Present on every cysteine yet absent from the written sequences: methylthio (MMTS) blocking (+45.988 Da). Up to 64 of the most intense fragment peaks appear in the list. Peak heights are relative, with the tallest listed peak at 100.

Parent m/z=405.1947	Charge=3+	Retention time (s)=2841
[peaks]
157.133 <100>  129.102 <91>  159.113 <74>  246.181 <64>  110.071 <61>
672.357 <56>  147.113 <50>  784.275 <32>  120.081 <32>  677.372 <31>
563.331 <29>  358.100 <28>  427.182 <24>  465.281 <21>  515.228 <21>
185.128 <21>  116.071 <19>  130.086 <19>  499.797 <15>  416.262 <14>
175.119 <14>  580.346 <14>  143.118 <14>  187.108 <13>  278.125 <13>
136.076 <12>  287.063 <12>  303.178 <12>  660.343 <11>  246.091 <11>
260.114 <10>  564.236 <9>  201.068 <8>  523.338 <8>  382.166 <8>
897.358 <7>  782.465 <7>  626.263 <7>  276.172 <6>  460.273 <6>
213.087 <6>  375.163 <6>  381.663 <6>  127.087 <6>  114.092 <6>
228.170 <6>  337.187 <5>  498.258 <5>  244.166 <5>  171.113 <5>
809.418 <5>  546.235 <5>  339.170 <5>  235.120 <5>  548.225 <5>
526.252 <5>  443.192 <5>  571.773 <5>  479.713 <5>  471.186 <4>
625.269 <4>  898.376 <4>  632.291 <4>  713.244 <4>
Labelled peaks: 147.113 -> y1 +K; 246.181 -> y2 +V; 460.273 -> y4 +VD; 672.357 -> y6 +PD; 809.418 -> y7 +H; 479.713 -> y8^2 +C; 515.228 -> y9^2 +A; 571.773 -> y10^2 +L; 185.128 -> b2 +AL; 427.182 -> b8^2; 129.102 -> y1-H2O; 130.086 -> y1-NH3; 157.133 -> a2; 228.170 -> a3; 358.100 -> internal-ACH; 471.186 -> internal-LACH; 526.252 -> internal-PDVDV; 110.071 -> Imm-H
Top candidate: ALACHPDVDVK
ID confidence: very high
Modified residues: only the fixed ones | Formula: C51H84N14O16S2 | Calculated monoisotopic mass: 1212.5631 Da | Precursor error: -0.7 ppm | Explained intensity: 51% | Measured neutral mass: 1212.562 Da | Residues whose order the peaks leave open: P6-D7

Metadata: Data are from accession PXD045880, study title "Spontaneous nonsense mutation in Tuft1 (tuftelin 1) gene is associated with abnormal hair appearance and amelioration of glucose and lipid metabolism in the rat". Sample from Rattus norvegicus. The sample: strain: BXH6 recombinant inbred; material: liver; genotype: wild type. Proteolysis was carried out with trypsin. MS/MS on Orbitrap Exploris 480, fragmentation by HCD.